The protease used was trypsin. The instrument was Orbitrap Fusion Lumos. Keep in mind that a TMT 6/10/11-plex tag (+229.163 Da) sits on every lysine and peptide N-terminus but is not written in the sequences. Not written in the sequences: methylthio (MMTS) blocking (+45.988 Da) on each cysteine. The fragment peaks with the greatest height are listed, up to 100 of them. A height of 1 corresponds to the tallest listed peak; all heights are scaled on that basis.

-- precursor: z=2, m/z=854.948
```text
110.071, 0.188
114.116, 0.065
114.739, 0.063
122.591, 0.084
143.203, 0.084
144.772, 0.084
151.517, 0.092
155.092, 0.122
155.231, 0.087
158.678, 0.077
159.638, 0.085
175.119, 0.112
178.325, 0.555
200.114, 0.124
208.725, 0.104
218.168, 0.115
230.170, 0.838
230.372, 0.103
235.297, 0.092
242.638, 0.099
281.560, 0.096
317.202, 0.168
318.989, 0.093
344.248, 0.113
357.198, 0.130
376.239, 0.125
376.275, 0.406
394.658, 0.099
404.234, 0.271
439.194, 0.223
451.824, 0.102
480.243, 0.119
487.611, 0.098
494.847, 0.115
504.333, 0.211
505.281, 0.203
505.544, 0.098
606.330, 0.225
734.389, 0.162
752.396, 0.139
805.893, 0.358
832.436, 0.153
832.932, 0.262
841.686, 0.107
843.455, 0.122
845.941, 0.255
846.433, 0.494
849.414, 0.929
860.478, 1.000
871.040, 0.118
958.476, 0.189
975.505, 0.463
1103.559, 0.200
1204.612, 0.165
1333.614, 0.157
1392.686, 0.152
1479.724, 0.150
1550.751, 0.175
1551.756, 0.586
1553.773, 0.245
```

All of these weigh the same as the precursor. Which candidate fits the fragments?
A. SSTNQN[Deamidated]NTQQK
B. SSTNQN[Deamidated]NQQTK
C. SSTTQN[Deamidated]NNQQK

C, peptide SSTTQN[Deamidated]NNQQK. b and y ions matched to peaks: 8 for A, 7 for B and 14 for C.

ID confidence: 99%
Ion assignments:
m/z 860.478: y5
m/z 849.414: b6
m/z 230.170: whole tag
m/z 846.433: p-NH3^2
m/z 975.505: y6
m/z 376.275: y1
m/z 404.234: b2
m/z 845.941: p-H2O^2
m/z 606.330: b4
m/z 504.333: y2
m/z 505.281: b3
m/z 1103.559: y7
m/z 958.476: y6-NH3
m/z 317.202: b1
m/z 1204.612: y8
m/z 734.389: b5
m/z 1333.614: b10
m/z 1392.686: y10
m/z 376.239: a2
m/z 843.455: y5-NH3